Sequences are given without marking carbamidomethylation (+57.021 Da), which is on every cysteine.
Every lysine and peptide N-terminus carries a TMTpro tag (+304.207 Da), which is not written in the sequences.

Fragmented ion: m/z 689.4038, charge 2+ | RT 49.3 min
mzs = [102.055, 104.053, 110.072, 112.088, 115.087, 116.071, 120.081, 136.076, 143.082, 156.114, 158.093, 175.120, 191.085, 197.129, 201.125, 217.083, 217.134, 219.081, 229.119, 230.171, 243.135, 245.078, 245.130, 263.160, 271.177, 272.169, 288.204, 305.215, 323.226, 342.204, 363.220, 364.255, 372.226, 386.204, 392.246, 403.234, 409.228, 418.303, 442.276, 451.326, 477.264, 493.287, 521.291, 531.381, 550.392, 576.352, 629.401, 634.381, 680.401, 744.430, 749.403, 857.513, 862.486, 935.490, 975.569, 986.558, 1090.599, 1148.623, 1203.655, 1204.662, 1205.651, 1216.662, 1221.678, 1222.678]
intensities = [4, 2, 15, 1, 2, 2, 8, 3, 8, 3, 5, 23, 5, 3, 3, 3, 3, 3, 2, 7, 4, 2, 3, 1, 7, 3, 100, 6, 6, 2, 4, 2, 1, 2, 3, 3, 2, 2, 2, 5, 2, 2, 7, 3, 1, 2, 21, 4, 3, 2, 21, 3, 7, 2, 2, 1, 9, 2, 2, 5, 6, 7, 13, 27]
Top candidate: SELDLLDIR (50%); else SEIDLLDIR (50%)
Precursor neutral mass: 1376.793 Da
Assigned peaks for the leading candidate:
102.055	E immonium
112.088	R-NH3 immonium
158.093	y(1)-NH3
175.120	y(1)
201.125	int LD-CO
229.119	int LD
243.135	int EL
271.177	y(2)-NH3
288.204	y(2)
305.215	intact tag
342.204	int LDL
364.255	a(1)
386.204	y(3)-NH3
392.246	b(1)
403.234	y(3)
521.291	b(2)
629.401	y(5)
634.381	b(3)
680.401	parent-H2O(2+)
744.430	y(6)
749.403	b(4)
857.513	y(7)
862.486	b(5)
975.569	b(6)
986.558	y(8)
1090.599	b(7)

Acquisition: Taxon: Mus musculus. Sample conditions: material: medial prefrontal cortex. Digestion was done with trypsin. Recorded on Orbitrap Fusion Lumos.